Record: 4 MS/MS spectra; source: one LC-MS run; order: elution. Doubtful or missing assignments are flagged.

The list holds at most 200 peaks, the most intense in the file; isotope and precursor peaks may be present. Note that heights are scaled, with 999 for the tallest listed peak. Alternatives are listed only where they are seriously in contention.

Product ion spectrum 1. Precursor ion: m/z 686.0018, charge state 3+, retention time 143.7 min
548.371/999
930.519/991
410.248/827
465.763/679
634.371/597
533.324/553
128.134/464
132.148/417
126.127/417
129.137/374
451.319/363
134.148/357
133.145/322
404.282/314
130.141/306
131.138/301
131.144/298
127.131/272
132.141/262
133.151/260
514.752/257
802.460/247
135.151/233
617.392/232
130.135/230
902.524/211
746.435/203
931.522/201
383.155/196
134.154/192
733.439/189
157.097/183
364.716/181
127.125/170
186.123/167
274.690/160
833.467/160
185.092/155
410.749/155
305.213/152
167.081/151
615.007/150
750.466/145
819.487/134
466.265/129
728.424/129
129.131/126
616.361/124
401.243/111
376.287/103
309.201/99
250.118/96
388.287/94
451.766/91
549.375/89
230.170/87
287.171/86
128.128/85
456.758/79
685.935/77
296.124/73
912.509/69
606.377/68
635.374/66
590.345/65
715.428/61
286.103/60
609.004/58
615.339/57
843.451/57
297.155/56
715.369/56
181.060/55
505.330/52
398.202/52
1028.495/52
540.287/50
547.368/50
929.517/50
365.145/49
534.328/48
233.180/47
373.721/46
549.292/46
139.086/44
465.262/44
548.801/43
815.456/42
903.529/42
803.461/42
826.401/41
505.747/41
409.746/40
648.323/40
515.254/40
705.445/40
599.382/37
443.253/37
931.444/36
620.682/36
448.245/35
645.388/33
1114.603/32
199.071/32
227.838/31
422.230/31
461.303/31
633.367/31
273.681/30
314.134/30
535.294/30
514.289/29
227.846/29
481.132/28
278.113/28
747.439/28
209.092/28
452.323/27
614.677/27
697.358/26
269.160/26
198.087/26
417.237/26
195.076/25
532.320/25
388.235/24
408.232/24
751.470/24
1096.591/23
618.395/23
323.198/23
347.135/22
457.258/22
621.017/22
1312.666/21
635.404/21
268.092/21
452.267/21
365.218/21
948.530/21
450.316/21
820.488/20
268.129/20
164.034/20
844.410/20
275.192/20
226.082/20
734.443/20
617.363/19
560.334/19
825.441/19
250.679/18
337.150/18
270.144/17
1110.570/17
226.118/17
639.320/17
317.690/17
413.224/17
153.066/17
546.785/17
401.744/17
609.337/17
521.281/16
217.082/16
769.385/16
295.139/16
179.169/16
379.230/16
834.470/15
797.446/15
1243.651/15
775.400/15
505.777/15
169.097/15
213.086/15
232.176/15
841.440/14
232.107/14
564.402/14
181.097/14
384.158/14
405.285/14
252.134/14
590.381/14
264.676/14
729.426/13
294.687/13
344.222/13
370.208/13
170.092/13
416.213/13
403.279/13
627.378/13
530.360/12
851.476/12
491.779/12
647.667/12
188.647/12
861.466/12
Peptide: [TMTpro]-VETVS[Phospho]QPSES[Phospho]PK[TMTpro]
Estimated confidence: 99%
Other contenders: none
Bonds covered: 10 of 11
Matched peaks:
tag reporter 126.127
tag reporter 127.125
tag reporter 127.131
tag reporter 128.128
tag reporter 128.134
tag reporter 129.131
tag reporter 129.137
tag reporter 130.135
tag reporter 130.141
tag reporter 131.138
tag reporter 131.144
tag reporter 132.141
tag reporter 132.148
tag reporter 133.145
tag reporter 133.151
tag reporter 134.148
tag reporter 134.154
tag reporter 135.151
int PS-CO 157.097
int PS-H2O 167.081
int PS 185.092
int SE-H2O 199.071
int SE 217.082
int QP 226.118
y2 2+ 274.690
y2 2+ isotope 275.192
int PSE-H2O 296.124
tag ion 305.213
y3-H3PO4 2+ 309.201
int PSE 314.134
y4-H3PO4 2+ 373.721
a1 376.287
b1 404.282
b1 isotope 405.285
y5-H3PO4 2+ 417.237
y1 451.319
y1 isotope 452.323
y6-H3PO4 2+ 465.763
y6-H3PO4 2+ isotope 466.265
int PSES[Phospho] 481.132
a2 505.330
y6-H2O 2+ 505.747
y6 2+ 514.752
y6 2+ isotope 515.254
y2-H2O 530.360
b2 533.324
b2 isotope 534.328
y2 548.371
y2 isotope 549.375
a3 606.377
b3-H2O 616.361
b3-H2O isotope 617.363
y3-H3PO4 617.392
y3-H3PO4 isotope 618.395
b3 634.371
b3 isotope 635.374
y3-H2O 697.358
a4 705.445
y3 715.369
b4-H2O 715.428
b4 733.439
b4 isotope 734.443
y4-H3PO4 746.435
y4-H3PO4 isotope 747.439
b5-H3PO4 802.460
b5-H3PO4 isotope 803.461
y4-H2O 826.401
y5-H3PO4 833.467
y5-H3PO4 isotope 834.470
y4 844.410
b6-H3PO4 930.519
y5 931.444
b6-H3PO4 isotope 931.522
b6 1028.495
b8-H3PO4 1114.603
b9-H3PO4 1243.651

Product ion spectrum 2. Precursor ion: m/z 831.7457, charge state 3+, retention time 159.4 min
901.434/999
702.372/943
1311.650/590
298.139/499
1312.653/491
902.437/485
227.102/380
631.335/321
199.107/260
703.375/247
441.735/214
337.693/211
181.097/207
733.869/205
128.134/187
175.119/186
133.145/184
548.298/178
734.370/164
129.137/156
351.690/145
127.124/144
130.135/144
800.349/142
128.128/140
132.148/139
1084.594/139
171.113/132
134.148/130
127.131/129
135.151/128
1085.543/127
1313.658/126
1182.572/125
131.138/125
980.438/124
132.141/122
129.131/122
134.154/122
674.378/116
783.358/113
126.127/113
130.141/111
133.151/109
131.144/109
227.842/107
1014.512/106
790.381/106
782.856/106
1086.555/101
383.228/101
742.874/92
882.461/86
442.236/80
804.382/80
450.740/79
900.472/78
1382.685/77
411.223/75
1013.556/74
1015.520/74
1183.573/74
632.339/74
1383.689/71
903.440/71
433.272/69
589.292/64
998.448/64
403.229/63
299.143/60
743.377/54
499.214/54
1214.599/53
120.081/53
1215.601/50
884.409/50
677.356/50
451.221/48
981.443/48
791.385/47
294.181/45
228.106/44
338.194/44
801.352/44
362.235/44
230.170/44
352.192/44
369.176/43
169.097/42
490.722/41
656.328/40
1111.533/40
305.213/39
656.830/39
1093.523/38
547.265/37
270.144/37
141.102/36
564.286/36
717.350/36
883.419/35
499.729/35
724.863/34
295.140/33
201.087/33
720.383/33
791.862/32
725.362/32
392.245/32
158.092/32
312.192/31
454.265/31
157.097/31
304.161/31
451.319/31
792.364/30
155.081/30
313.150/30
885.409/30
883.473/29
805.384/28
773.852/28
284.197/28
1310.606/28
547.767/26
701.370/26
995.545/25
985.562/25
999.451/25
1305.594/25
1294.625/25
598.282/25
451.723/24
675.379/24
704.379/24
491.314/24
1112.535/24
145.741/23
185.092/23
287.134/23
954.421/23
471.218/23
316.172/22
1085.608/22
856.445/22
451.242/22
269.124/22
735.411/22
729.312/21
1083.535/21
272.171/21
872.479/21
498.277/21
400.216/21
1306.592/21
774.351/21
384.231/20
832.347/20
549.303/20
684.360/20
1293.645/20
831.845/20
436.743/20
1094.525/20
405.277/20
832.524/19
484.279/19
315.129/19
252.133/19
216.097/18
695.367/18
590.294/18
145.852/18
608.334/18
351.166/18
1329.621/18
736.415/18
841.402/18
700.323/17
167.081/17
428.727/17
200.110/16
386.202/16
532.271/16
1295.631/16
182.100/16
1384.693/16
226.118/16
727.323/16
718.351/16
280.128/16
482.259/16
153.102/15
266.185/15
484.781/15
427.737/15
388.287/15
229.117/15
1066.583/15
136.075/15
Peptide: [TMTpro]-GADT[Phospho]APTLAPEALPSQGEVER
Estimated confidence: 99%
Other contenders: none
Bonds covered: 18 of 20
Matched peaks:
tag reporter 126.127
tag reporter 127.124
tag reporter 127.131
tag reporter 128.128
tag reporter 128.134
tag reporter 129.131
tag reporter 129.137
tag reporter 130.135
tag reporter 130.141
tag reporter 131.138
tag reporter 131.144
tag reporter 132.141
tag reporter 132.148
tag reporter 133.145
tag reporter 133.151
tag reporter 134.148
tag reporter 134.154
tag reporter 135.151
int AP-CO 141.102
int PS-CO 157.097
y1-NH3 158.092
int PS-H2O 167.081
int AP 169.097
int PT-CO 171.113
y1 175.119
int PT-H2O 181.097
int PT-H2O isotope 182.100
int PS 185.092
int PT 199.107
int PT isotope 200.110
int EA 201.087
int SQ 216.097
int PE 227.102
int PE isotope 228.106
int EV 229.117
int APT-H2O 252.133
int APT 270.144
int APE-H2O 280.128
y2-NH3 287.134
int PTL-H2O 294.181
int PSQ-H2O 295.140
int APE 298.139
int APE isotope 299.143
y2 304.161
tag ion 305.213
int PTL 312.192
int PSQ 313.150
int QGE 315.129
b1 362.235
int APEA 369.176
int APTL 383.228
int APTL isotope 384.231
y3-NH3 386.202
y3 403.229
a2 405.277
int LAPE 411.223
b2 433.272
y8 2+ 451.221
y8 2+ isotope 451.723
int PSQGE 499.214
y4 532.271
b3 548.298
b3 isotope 549.303
y5 589.292
y5 isotope 590.294
int PSQGEV 598.282
b4-H3PO4 631.335
b4-H3PO4 isotope 632.339
y12 2+ 656.328
y12 2+ isotope 656.830
y6-NH3 700.323
b5-H3PO4 702.372
b5-H3PO4 isotope 703.375
b5-H3PO4 2nd isotope 704.379
y6 717.350
y6 isotope 718.351
b4 729.312
b5 800.349
b5 isotope 801.352
y7 804.382
y7 isotope 805.384
y8-H2O 883.419
y8-NH3 884.409
y8-NH3 isotope 885.409
b7-H3PO4 900.472
y8 901.434
y8 isotope 902.437
y8 2nd isotope 903.440
b7-H2O 980.438
b7-H2O isotope 981.443
b7 998.448
b7 isotope 999.451
b8-H3PO4 1013.556
y9 1014.512
y9 isotope 1015.520
a8 1083.535
b9-H3PO4 1084.594
b8-H2O 1093.523
b8-H2O isotope 1094.525
b8 1111.533
b8 isotope 1112.535
b9 1182.572
b9 isotope 1183.573
y11 1214.599
y11 isotope 1215.601
y12-H2O 1293.645
y12-NH3 1294.625
y12-NH3 isotope 1295.631
y12 1311.650
y12 isotope 1312.653
y12 2nd isotope 1313.658
y13 1382.685
y13 isotope 1383.689
y13 2nd isotope 1384.693

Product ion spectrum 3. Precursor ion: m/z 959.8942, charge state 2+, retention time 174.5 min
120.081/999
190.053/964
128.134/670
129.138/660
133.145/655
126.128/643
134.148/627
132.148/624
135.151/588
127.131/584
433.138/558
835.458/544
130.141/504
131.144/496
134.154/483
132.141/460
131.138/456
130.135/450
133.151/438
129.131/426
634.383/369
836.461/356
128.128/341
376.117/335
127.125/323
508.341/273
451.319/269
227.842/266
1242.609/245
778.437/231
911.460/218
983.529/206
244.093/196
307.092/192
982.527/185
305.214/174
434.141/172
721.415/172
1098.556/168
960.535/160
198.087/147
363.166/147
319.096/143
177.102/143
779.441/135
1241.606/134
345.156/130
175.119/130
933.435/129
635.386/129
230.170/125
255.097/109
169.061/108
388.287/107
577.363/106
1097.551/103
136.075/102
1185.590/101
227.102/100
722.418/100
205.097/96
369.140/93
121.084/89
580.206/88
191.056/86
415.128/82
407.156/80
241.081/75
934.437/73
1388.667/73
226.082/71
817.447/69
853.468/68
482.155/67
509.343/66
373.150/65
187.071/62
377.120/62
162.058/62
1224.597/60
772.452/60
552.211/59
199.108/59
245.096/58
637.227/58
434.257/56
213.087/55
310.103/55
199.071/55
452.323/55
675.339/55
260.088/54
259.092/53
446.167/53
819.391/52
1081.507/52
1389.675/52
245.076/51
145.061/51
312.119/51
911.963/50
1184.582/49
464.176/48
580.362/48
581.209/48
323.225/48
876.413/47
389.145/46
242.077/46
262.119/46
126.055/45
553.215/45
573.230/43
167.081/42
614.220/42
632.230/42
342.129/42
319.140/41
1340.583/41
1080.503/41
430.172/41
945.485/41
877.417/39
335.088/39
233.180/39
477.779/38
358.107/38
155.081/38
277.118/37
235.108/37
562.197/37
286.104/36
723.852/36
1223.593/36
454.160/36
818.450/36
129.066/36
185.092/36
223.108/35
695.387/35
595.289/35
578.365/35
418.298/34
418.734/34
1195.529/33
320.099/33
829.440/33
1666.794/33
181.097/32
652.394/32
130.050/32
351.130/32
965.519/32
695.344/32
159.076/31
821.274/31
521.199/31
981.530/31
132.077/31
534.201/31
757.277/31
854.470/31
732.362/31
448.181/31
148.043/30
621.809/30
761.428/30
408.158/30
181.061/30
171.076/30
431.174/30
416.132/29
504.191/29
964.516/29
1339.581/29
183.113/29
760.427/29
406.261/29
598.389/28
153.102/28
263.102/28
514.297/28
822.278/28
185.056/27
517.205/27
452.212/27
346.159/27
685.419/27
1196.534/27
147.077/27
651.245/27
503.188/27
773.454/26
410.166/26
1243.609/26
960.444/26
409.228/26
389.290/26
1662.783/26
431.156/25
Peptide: [Acetyl]-M[Oxidation]EGGFGSDFGGSGS[Phospho]GK[TMTpro]
Estimated confidence: 99%
Other contenders: none
Bonds covered: 15 of 15
Matched peaks:
F immonium 120.081
F immonium isotope 121.084
tag reporter 126.128
tag reporter 127.125
tag reporter 127.131
tag reporter 128.128
tag reporter 128.134
tag reporter 129.131
tag reporter 129.138
tag reporter 130.135
tag reporter 130.141
tag reporter 131.138
tag reporter 131.144
tag reporter 132.141
tag reporter 132.148
tag reporter 133.145
tag reporter 133.151
tag reporter 134.148
tag reporter 134.154
tag reporter 135.151
int GS 145.061
int EG-CO 159.076
a1 162.058
int EG-H2O 169.061
int GF-CO 177.102
int EG 187.071
b1 190.053
b1 isotope 191.056
int GF 205.097
int EGG-H2O 226.082
int DF-CO 235.108
int GSD-H2O 242.077
int EGG 244.093
int EGG isotope 245.096
b2-CH4SO 255.097
int GSD 260.088
int GGF 262.119
int DF 263.102
tag ion 305.214
b3-CH4SO 312.119
b2 319.096
int GGFG 319.140
b2 isotope 320.099
b3-H2O 358.107
b4-CH4SO 369.140
b3 376.117
b3 isotope 377.120
int FGSD 407.156
int FGSD isotope 408.158
b4-H2O 415.128
b4-H2O isotope 416.132
b4 433.138
b4 isotope 434.141
y1 451.319
y1 isotope 452.323
y2 508.341
y2 isotope 509.343
a5 552.211
a5 isotope 553.215
b5-H2O 562.197
b6-CH4SO 573.230
y3-H3PO4 577.363
y3-H3PO4 isotope 578.365
b5 580.206
b5 isotope 581.209
y4-H3PO4 634.383
y4-H3PO4 isotope 635.386
b6 637.227
y3 675.339
y5-H3PO4 721.415
y5-H3PO4 isotope 722.418
y4 732.362
y6-H3PO4 778.437
y6-H3PO4 isotope 779.441
y5 819.391
b8-H2O 821.274
b8-H2O isotope 822.278
y7-H3PO4 835.458
y7-H3PO4 isotope 836.461
y6 876.413
y6 isotope 877.417
y7 933.435
y7 isotope 934.437
y8-H3PO4 982.527
y8-H3PO4 isotope 983.529
y8 1080.503
y8 isotope 1081.507
y9-H3PO4 1097.551
y10-H3PO4 1184.582
y9 1195.529
y9 isotope 1196.534
y11-H3PO4 1241.606
y11 1339.581
y11 isotope 1340.583
y12-H3PO4 1388.667
y12-H3PO4 isotope 1389.675

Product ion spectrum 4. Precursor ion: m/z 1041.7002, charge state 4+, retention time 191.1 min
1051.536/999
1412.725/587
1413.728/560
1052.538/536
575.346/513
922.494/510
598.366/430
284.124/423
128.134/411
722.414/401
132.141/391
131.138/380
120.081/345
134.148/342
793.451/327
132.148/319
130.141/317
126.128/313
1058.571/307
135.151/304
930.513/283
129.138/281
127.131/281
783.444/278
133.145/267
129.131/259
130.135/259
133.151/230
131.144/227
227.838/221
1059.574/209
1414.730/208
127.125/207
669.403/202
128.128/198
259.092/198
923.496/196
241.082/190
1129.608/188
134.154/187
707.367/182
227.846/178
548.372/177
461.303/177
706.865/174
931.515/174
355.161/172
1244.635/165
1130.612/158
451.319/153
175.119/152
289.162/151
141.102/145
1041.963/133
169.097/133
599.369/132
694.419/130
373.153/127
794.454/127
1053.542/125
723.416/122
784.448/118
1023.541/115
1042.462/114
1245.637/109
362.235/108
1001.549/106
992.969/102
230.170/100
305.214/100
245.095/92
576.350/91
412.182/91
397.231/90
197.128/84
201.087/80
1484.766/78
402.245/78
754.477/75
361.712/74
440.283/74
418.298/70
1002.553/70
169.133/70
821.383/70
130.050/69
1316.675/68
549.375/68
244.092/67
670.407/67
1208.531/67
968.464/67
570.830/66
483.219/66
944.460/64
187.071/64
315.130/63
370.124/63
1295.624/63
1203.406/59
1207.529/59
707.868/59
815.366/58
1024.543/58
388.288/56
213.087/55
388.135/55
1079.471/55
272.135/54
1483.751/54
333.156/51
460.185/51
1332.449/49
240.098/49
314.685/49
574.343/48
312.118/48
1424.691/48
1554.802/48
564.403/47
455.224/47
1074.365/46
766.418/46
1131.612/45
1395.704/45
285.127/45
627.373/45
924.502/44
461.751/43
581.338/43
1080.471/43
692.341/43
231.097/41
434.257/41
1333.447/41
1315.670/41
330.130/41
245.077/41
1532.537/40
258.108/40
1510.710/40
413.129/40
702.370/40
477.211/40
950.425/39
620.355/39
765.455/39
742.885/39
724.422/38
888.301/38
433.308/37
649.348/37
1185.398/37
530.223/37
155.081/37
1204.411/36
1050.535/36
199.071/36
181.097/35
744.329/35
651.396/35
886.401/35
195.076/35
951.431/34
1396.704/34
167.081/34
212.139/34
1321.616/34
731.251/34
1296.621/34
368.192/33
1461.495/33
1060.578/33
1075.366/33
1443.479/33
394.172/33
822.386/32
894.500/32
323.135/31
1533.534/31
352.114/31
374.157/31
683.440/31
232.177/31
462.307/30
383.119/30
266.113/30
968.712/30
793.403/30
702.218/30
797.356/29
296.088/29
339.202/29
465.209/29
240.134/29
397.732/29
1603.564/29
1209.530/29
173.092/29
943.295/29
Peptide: [TMTpro]-GVNFAEEPM[Oxidation]QSDS[Phospho]EDGEEEEAAPADAGAFNAPVINR
Estimated confidence: 75%
Other contenders: [TMTpro]-GVNFAEEPM[Oxidation]QS[Phospho]DSEDGEEEEAAPADAGAFNAPVINR - 25%
The fragments leave the site open.
Matched peaks (top candidate):
F immonium 120.081
tag reporter 126.128
tag reporter 127.125
tag reporter 127.131
tag reporter 128.128
tag reporter 128.134
tag reporter 129.131
tag reporter 129.138
tag reporter 130.135
tag reporter 130.141
tag reporter 131.138
tag reporter 131.144
tag reporter 132.141
tag reporter 132.148
tag reporter 133.145
tag reporter 133.151
tag reporter 134.148
tag reporter 134.154
tag reporter 135.151
int AP-CO 141.102
int AP 169.097
int PV-CO 169.133
int AE-CO 173.092
y1 175.119
int GE 187.071
int PV 197.128
int AE 201.087
int EE-CO 231.097
int AAP 240.134
int EE-H2O 241.082
int DAG 244.092
int ED 245.077
int PM[Oxidation] 245.095
int ADA 258.108
int EE 259.092
y2-NH3 272.135
int PAD 284.124
int PAD isotope 285.127
y2 289.162
tag ion 305.214
int AEE-H2O 312.118
int ADAG 315.130
int AEE 330.130
int NFA 333.156
int APAD 355.161
b1 362.235
int EEE-H2O 370.124
int PM[Oxidation]Q 373.153
int PM[Oxidation]Q isotope 374.157
int EEE 388.135
y3 402.245
int PADAG 412.182
a2 433.308
int PM[Oxidation]QS 460.185
b2 461.303
b2 isotope 462.307
int PADAGA 483.219
b3 575.346
b3 isotope 576.350
y5-NH3 581.338
y5 598.366
y5 isotope 599.369
y6 669.403
y6 isotope 670.407
a4 694.419
y14 2+ 706.865
y14 2+ isotope 707.367
y14 2+ 2nd isotope 707.868
b4 722.414
b4 isotope 723.416
b4 2nd isotope 724.422
a5 765.455
y7-NH3 766.418
y7 783.444
y7 isotope 784.448
b5 793.451
b5 isotope 794.454
a6 894.500
b6 922.494
b6 isotope 923.496
b6 2nd isotope 924.502
y8 930.513
y8 isotope 931.515
y9 1001.549
y9 isotope 1002.553
a7 1023.541
a7 isotope 1024.543
b7 1051.536
b7 isotope 1052.538
b7 2nd isotope 1053.542
y10 1058.571
y10 isotope 1059.574
y10 2nd isotope 1060.578
y11 1129.608
y11 isotope 1130.612
y11 2nd isotope 1131.612
y12 1244.635
y12 isotope 1245.637
b9 1295.624
b9 isotope 1296.621
y13 1315.670
y14-NH3 1395.704
y14-NH3 isotope 1396.704
y14 1412.725
y14 isotope 1413.728
y14 2nd isotope 1414.730
y15 1483.751
y15 isotope 1484.766
b11 1510.710
y16 1554.802

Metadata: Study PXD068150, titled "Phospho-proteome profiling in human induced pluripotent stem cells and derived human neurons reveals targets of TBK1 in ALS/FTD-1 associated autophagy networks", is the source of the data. Source organism: Homo sapiens. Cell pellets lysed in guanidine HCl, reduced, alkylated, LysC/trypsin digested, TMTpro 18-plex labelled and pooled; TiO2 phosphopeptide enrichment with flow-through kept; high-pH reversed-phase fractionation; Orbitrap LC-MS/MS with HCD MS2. Sample conditions: method: TMTpro 18-plex, Orbitrap HCD MS2. The sample was digested using trypsin. The fragmentation method was HCD.